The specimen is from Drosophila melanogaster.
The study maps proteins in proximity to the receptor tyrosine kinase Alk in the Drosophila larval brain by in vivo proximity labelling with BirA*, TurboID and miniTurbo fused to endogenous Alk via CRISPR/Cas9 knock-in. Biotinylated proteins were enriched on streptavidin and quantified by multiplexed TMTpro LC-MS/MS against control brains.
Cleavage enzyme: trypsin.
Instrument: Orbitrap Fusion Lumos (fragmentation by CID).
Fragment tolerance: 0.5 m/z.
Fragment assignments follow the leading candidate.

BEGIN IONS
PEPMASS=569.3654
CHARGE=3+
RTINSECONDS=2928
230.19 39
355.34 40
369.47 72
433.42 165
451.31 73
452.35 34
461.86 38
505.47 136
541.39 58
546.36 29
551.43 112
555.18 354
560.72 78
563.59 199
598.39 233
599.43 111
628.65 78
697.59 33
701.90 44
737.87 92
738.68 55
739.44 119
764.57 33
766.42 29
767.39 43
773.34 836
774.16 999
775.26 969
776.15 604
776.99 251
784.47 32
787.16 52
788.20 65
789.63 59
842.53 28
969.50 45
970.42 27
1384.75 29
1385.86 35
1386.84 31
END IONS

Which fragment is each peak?
451.31 = y1 +K[TMTpro] | 598.39 = y2 +F | 697.59 = y3 +V | 784.47 = y4 +S | 969.50 = y7 +GAG | 369.47 = b1^2 +[TMTpro]-K[TMTpro] | 461.86 = b4^2 +GAG | 505.47 = b5^2 +S | 555.18 = b6^2 +V | 628.65 = b7^2 +F | 767.39 = y4-NH3 | 433.42 = b3^2 or y1-H2O | 563.59 = prec-H2O^3 | 599.43 = y2 13C | 970.42 = y7 13C

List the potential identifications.
1. [TMTpro]-K[TMTpro]GAGSVFK[TMTpro], confident, 99%